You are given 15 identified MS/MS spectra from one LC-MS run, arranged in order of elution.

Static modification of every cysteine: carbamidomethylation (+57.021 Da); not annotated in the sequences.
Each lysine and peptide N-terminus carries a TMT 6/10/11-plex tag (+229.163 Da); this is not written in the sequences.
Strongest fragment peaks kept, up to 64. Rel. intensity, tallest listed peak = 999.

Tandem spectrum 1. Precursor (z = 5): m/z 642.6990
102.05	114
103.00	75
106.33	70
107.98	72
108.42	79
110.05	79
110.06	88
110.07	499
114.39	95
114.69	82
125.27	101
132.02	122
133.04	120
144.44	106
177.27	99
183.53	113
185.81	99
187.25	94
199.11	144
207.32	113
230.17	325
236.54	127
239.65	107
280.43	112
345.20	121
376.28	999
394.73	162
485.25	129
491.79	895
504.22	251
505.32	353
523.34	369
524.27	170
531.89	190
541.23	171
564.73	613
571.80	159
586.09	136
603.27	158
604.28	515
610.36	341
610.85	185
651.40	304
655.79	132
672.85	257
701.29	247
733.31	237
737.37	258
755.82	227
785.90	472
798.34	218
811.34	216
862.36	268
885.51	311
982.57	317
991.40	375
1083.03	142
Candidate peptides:
1. DGSDEEEHLCHTPETTCPPHQFK | 99%
Share of listed intensity explained: 65%
Peak annotations:
y1: 376.28
y6 2+: 491.79
b8 2+: 564.73
b4: 604.28
Imm-H: 110.07
y11 2+: 785.90
b7: 991.40
y2: 523.34
tag ion: 230.17
y6: 982.57
y5: 885.51
y3: 651.40
b6: 862.36
y10 2+: 737.37
y9 2+: 672.85
b10 2+: 701.29
b5: 733.31
b12-H2O 2+: 811.34
y11 3+: 524.27
y4 2+: 394.73
y7 2+: 571.80
int(TP): 199.11
b1: 345.20
Imm-C(cam): 133.04
Imm-E: 102.05

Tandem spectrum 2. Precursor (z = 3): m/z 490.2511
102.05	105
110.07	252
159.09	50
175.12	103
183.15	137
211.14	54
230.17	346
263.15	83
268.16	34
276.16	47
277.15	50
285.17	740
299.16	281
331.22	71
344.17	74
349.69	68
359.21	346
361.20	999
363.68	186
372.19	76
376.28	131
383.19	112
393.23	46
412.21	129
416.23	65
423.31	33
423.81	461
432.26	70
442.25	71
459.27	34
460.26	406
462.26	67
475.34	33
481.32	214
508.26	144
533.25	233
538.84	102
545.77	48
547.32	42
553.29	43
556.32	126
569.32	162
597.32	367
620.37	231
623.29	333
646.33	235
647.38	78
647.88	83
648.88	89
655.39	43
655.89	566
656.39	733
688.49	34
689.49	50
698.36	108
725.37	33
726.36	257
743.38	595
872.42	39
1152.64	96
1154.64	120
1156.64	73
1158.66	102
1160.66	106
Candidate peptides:
1. ETHEPLGDWR | 99%
Share of listed intensity explained: 53%
Peak annotations:
y2: 361.20
y6: 743.38
b2: 460.26
b3: 597.32
tag ion: 230.17
b1: 359.21
b3 2+: 299.16
b4: 726.36
Imm-H: 110.07
y5: 646.33
y4: 533.25
b4 2+: 363.68
a3: 569.32
int(PL-CO): 183.15
b5 2+: 412.21
int(PLGD): 383.19
a4: 698.36
Imm-E: 102.05
y1: 175.12
y6 2+: 372.19
y2-NH3: 344.17
b2-H2O: 442.25
a1: 331.22
a2: 432.26
int(PL): 211.14
Imm-W: 159.09
b8-H2O 2+: 545.77
y7: 872.42
int(PLG): 268.16
y6-H2O: 725.37

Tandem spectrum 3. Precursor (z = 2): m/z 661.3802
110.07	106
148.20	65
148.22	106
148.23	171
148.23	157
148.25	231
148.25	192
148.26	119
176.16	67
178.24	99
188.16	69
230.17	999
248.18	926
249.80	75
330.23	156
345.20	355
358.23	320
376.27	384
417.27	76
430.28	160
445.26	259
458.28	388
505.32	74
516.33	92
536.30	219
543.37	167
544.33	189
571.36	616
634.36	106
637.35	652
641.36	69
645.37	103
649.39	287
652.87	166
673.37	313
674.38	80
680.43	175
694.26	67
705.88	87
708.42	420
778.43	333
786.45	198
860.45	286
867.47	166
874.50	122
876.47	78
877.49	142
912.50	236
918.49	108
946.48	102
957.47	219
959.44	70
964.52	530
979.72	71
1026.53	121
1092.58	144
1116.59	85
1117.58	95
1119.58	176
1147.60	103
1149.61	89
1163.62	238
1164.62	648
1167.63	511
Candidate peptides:
1. QSVELCK | 99%
Share of listed intensity explained: 35%
Peak annotations:
tag ion: 230.17
y6: 964.52
y1: 376.27
y4: 778.43
b1: 358.23
b4: 673.37
y3: 649.39
b2: 445.26
y2: 536.30
b5: 786.45
b3: 544.33
prec-NH3 2+: 652.87
a1: 330.23
y5: 877.49
a6: 918.49
a4: 645.37
b6: 946.48
a3: 516.33
a2: 417.27

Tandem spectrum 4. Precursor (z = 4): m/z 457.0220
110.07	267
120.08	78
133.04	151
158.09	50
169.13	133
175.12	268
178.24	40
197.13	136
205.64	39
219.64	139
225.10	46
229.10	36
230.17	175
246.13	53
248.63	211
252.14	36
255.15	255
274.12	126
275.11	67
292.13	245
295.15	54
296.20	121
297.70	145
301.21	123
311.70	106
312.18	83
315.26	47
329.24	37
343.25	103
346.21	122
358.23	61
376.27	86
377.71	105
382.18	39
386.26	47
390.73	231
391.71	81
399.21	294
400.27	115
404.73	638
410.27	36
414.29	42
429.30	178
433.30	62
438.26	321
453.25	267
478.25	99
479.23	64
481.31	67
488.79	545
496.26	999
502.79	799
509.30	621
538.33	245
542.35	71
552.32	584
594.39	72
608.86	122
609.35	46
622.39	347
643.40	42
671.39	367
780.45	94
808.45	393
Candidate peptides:
1. AIQEHPVVLLPSHR | 99%
Share of listed intensity explained: 56%
Peak annotations:
y4: 496.26
b7 2+: 502.79
b5 2+: 404.73
b8 2+: 552.32
b5: 808.45
b4: 671.39
y3: 399.21
y1: 175.12
b6 2+: 453.25
Imm-H: 110.07
y4 2+: 248.63
tag ion: 230.17
int(PV): 197.13
int(PV-CO): 169.13
b1: 301.21
b9 2+: 608.86
int(PVV): 296.20
y4-H2O: 478.25
a5: 780.45
y2: 312.18
b3: 542.35
y4-NH3: 479.23
y2-NH3: 295.15
y1-NH3: 158.09
int(SH): 225.10
b2: 414.29
a4: 643.40
y3-NH3: 382.18

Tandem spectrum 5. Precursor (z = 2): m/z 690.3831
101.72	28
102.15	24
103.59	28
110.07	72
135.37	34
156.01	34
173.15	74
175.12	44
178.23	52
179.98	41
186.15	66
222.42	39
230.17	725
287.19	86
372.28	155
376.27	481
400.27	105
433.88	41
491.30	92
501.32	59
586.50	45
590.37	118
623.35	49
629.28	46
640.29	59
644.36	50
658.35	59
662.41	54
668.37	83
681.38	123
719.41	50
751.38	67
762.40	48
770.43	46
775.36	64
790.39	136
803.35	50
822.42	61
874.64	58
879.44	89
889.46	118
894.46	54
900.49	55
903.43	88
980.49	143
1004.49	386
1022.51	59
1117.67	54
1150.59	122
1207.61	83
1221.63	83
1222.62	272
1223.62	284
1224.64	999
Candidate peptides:
1. GLTCEVDK | 99%
Share of listed intensity explained: 45%
Peak annotations:
tag ion: 230.17
y1: 376.27
b7: 1004.49
a2: 372.28
y6: 980.49
b5: 790.39
prec-H2O 2+: 681.38
b6: 889.46
y3: 590.37
b2: 400.27
y2: 491.30
y5: 879.44
b1: 287.19
b3: 501.32
y4: 719.41
a5: 762.40

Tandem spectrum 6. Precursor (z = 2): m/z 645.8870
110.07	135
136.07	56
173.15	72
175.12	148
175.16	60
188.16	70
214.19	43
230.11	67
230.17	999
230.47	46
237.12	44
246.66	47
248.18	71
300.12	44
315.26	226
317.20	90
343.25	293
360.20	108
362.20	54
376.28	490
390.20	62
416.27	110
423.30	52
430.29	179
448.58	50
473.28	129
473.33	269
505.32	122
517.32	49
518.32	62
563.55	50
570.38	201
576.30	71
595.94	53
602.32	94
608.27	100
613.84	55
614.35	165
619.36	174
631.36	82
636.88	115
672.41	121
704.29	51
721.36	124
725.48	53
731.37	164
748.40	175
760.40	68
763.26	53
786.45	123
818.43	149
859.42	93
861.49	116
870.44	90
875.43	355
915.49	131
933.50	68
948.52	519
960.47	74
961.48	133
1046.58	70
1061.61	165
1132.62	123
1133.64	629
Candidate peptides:
1. ISIENEK | 99%
Share of listed intensity explained: 42%
Peak annotations:
tag ion: 230.17
y6: 948.52
y1: 376.28
b1: 343.25
a1: 315.26
b2: 430.29
y4: 748.40
y3: 619.36
b6: 915.49
b5: 786.45
y2: 505.32
b4: 672.41
y5: 861.49
prec-H2O 2+: 636.88

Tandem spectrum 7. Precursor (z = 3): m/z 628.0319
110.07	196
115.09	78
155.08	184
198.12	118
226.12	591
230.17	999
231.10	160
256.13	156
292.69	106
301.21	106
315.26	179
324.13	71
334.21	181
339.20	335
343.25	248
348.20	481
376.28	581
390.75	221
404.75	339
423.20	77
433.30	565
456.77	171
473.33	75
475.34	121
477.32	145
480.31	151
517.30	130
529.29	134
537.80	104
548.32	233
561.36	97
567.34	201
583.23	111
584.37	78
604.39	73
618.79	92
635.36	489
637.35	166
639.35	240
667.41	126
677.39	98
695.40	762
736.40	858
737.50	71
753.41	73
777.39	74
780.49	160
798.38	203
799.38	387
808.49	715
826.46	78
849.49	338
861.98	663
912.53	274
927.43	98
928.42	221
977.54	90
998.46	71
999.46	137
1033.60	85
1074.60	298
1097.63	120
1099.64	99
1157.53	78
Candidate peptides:
1. IHSQIPQITSDGK | 99%
Share of listed intensity explained: 64%
Peak annotations:
tag ion: 230.17
y5: 736.40
b4: 695.40
b5: 808.49
int(PQ): 226.12
y1: 376.28
y2: 433.30
y4: 635.36
b4 2+: 348.20
b5 2+: 404.75
y6: 849.49
b4-H2O 2+: 339.20
y8: 1074.60
b1: 343.25
y3: 548.32
b3: 567.34
Imm-H: 110.07
a1: 315.26
a5: 780.49
b2: 480.31
y8-NH3 2+: 529.29
b7 2+: 517.30
a4: 667.41
int(PQ-CO): 198.12
y8 2+: 537.80
b4-H2O: 677.39
y7: 977.54
b7: 1033.60

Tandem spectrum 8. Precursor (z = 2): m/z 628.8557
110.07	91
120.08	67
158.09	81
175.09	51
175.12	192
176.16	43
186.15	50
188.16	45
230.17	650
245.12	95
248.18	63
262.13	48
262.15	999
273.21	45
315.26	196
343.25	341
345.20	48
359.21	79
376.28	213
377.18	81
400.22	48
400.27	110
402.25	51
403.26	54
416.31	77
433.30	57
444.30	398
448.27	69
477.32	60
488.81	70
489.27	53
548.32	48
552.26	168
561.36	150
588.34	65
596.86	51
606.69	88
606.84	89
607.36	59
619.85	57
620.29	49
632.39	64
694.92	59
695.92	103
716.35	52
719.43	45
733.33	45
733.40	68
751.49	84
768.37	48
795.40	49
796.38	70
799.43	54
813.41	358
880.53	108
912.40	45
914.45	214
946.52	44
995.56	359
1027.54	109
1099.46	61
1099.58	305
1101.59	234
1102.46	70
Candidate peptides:
1. LTPPLEDSR | 99%
Share of listed intensity explained: 57%
Peak annotations:
y2: 262.15
tag ion: 230.17
b2: 444.30
b7: 995.56
y7: 813.41
b1: 343.25
y8: 914.45
a1: 315.26
y1: 175.12
int(PPLED): 552.26
b6: 880.53
y2-NH3: 245.12
b5: 751.49
y1-NH3: 158.09
y3: 377.18
a2: 416.31
y7-NH3: 796.38
prec-H2O 2+: 619.85
y7-H2O: 795.40

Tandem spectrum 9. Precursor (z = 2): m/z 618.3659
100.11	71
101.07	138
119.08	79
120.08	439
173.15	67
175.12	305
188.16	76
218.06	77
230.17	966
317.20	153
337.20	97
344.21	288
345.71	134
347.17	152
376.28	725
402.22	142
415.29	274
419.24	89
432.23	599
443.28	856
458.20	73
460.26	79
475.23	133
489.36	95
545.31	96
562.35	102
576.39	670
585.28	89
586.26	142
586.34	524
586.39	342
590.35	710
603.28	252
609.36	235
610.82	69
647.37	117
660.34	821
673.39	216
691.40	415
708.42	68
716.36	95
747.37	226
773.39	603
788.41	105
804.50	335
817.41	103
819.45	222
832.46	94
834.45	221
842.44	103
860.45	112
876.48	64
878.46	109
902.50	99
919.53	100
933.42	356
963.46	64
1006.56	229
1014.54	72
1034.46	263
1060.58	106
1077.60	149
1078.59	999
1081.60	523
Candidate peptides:
1. SDLDSLK | 99%
Share of listed intensity explained: 33%
Peak annotations:
tag ion: 230.17
b4: 660.34
y1: 376.28
y3: 576.39
b2: 432.23
y5: 804.50
prec-H2O 2+: 609.36
b5: 747.37
b1: 317.20
b6: 860.45
b6-H2O: 842.44
y6: 919.53
y6-NH3: 902.50
b3: 545.31
y2: 489.36
a6: 832.46

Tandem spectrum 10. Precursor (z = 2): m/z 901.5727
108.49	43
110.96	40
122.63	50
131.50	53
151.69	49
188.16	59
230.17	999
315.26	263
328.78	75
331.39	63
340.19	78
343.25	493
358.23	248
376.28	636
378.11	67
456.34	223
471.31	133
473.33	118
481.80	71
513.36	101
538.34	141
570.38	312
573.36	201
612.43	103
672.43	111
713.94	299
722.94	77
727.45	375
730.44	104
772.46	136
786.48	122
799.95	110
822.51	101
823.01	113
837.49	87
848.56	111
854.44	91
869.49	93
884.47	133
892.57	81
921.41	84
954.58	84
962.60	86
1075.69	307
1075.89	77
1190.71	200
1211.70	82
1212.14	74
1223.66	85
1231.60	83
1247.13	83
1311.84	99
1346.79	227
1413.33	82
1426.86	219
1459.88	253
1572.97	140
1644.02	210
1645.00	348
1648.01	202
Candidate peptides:
1. IIGVDINKDK | 99%
Share of listed intensity explained: 55%
Peak annotations:
tag ion: 230.17
y1: 376.28
b1: 343.25
b5: 727.45
y5: 1075.69
b9 2+: 713.94
a1: 315.26
y9: 1459.88
y8: 1346.79
b2: 456.34
b9: 1426.86
y6: 1190.71
y5 2+: 538.34
y3: 848.56
y9 2+: 730.44
b4: 612.43
b3: 513.36
b8: 1311.84
y4: 962.60
b7: 954.58
prec-H2O 2+: 892.57

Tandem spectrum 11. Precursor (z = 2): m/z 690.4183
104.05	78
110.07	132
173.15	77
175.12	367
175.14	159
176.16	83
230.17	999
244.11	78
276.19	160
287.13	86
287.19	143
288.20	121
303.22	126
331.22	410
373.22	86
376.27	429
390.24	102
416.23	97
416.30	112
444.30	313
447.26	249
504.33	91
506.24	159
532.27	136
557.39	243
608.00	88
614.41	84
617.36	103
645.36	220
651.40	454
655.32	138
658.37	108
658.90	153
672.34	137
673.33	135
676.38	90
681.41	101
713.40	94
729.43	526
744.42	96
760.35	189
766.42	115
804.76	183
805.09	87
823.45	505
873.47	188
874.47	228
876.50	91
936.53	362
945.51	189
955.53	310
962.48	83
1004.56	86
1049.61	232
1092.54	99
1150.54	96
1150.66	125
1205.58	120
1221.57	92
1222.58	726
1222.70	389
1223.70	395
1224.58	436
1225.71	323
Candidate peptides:
1. TIIGDFQK | 99%
Share of listed intensity explained: 40%
Peak annotations:
tag ion: 230.17
b5: 729.43
y5: 823.45
y3: 651.40
y1: 376.27
b1: 331.22
y6: 936.53
b2: 444.30
b3: 557.39
y7: 1049.61
a1: 303.22
y4: 766.42
a2: 416.30
prec-H2O 2+: 681.41
b6: 876.50
y2: 504.33
b7: 1004.56
b4: 614.41

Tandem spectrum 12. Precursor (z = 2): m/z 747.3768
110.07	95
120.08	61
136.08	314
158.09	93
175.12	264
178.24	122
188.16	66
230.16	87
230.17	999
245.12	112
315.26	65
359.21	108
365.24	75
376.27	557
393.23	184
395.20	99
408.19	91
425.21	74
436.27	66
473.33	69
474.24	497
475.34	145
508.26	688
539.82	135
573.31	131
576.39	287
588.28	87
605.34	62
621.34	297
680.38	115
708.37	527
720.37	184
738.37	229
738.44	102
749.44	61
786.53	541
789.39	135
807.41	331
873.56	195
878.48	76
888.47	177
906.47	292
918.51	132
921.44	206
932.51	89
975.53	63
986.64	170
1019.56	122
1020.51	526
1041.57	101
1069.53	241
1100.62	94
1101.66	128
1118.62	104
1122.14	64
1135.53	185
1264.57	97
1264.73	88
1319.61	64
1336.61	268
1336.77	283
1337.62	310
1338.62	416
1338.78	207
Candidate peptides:
1. EDVFSVYYSR | 99%
Share of listed intensity explained: 42%
Peak annotations:
tag ion: 230.17
y8: 1020.51
b2: 474.24
b5: 807.41
Imm-Y: 136.08
b6: 906.47
y1: 175.12
b7: 1069.53
prec-H2O 2+: 738.37
y7: 921.44
y9: 1135.53
b4: 720.37
b6-H2O: 888.47
b5-H2O: 789.39
b3: 573.31
y2-NH3: 245.12
b1: 359.21
y1-NH3: 158.09
y3-NH3: 408.19
y4: 588.28
a6: 878.48
y3: 425.21
Imm-F: 120.08
Likely interfering peptide: YDLSPITVK [z=2] - y1 376.27, y2 475.34, b2 508.26, y3 576.39, b3 621.34, b4 708.37, y5 786.53, y6 873.56, b6 918.51, y7 986.64, b7 1019.56, y8 1101.66, b8 1118.62

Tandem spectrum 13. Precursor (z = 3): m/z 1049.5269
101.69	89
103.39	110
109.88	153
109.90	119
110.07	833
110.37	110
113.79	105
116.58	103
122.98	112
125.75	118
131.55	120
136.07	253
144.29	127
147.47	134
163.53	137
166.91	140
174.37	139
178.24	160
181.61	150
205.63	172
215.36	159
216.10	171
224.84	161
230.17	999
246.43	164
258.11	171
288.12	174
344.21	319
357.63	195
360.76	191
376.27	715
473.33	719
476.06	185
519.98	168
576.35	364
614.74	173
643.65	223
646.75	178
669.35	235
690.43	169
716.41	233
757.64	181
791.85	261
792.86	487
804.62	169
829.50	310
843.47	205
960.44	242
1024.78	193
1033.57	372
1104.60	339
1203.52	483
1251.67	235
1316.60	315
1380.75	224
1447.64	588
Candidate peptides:
1. NPWSMDENLMHISYEAGILENPK | 90%
Share of listed intensity explained: 47%
Peak annotations:
tag ion: 230.17
Imm-H: 110.07
y2: 473.33
y1: 376.27
b10: 1447.64
b11 2+: 792.86
b8: 1203.52
b1: 344.21
b9: 1316.60
y5: 829.50
Imm-Y: 136.07
b6: 960.44
y4: 716.41
int(EAG): 258.11

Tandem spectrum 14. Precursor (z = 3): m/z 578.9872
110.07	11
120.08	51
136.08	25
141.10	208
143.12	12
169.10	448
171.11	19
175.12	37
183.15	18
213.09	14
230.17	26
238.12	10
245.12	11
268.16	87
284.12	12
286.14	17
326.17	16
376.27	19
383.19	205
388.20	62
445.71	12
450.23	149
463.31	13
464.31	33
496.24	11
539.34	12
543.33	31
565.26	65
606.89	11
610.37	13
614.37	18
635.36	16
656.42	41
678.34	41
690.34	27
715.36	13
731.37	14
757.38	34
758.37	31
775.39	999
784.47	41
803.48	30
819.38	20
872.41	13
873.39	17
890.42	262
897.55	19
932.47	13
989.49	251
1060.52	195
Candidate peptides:
1. ELALFLEGEDTLR | 90%
Share of listed intensity explained: 7%
Peak annotations:
Imm-F: 120.08
b4: 656.42
y1: 175.12
b3: 543.33
b5: 803.48
y6: 690.34
tag ion: 230.17
y7: 819.38
y8: 932.47

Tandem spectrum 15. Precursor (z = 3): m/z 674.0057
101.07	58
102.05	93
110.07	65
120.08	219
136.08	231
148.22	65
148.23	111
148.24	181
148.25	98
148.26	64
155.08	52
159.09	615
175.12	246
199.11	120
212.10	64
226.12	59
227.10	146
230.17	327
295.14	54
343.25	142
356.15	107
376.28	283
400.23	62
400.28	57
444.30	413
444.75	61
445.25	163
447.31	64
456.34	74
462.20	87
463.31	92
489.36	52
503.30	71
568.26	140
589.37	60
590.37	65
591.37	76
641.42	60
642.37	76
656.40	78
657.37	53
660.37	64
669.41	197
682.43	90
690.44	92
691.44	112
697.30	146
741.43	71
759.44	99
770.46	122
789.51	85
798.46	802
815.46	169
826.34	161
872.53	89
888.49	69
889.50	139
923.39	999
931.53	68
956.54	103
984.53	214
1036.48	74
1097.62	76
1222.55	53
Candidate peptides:
1. LTPQEWLPEEFMDR | 99%
Share of listed intensity explained: 62%
Peak annotations:
y7: 923.39
b5: 798.46
Imm-W: 159.09
b2: 444.30
tag ion: 230.17
y1: 175.12
Imm-F: 120.08
b6: 984.53
b4: 669.41
y6: 826.34
int(PE): 227.10
y5: 697.30
b1: 343.25
y4: 568.26
a5: 770.46
int(TP): 199.11
int(PEE): 356.15
a6: 956.54
Imm-E: 102.05
y7 2+: 462.20
b7: 1097.62
y8: 1036.48
a4: 641.42
int(PQ): 226.12
Imm-Q: 101.07
y9: 1222.55

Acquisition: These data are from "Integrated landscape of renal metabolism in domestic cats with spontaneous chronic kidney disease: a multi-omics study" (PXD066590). Sample organism: Felis catus. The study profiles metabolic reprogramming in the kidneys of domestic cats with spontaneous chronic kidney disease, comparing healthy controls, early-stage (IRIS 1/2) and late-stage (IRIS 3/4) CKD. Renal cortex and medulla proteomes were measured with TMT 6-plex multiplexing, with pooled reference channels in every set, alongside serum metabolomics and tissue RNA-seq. Experimental condition: material: kidney cortex. For digestion, trypsin was used. Instrument = Orbitrap Fusion Lumos.